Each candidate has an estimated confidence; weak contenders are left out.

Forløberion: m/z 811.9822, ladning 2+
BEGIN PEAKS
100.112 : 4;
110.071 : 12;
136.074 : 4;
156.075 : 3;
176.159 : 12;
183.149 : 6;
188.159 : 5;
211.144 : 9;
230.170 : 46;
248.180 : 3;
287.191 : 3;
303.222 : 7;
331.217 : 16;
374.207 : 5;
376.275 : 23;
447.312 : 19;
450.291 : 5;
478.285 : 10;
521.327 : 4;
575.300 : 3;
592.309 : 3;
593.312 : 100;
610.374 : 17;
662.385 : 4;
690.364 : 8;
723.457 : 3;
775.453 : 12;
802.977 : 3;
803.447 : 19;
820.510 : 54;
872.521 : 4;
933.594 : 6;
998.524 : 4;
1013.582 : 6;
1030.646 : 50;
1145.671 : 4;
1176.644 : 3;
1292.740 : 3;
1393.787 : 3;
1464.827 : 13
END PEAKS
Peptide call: (tmt)-TFDPLPLYAK(tmt)
Confidence: high, 99%
Modifications: a TMT 6/10/11-plex tag on the N-terminus and a TMT 6/10/11-plex tag on K10
Elemental formula: C73[13C]8H125N13[15N]2O19
Theoretical neutral mass: 1621.9485 Da
Bonds covered: 9 of 9
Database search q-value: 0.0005
Measured neutral mass: 1621.950 Da
Identified fragments:
- 593.312: b3
- 820.510: y5
- 1030.646: y7
- 230.170: whole tag
- 376.275: y1
- 803.447: b5
- 447.312: y2
- 610.374: y3
- 331.217: b1
- 775.453: a5
- 478.285: b2
- 211.144: internal PL
- 690.364: b4
- 303.222: a1
- 933.594: y6
- 183.149: internal PL-CO
- 1013.582: b7
- 450.291: a2
- 374.207: internal PLY
- 1145.671: y8
- 136.074: Imm-Y
- 723.457: y4
- 1176.644: b8
- 802.977: precursor-H2O++
- 1292.740: y9
- 575.300: b3-H2O

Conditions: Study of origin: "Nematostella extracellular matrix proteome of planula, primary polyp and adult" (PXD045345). Organism of origin: Nematostella vectensis. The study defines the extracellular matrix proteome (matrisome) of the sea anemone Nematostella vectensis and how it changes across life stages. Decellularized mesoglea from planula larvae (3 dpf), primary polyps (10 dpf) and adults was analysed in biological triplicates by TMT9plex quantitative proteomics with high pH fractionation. Experimental condition: material: decellularized mesoglea (extracellular matrix). Proteins were proteolysed with trypsin. Acquisition instrument: Q Exactive.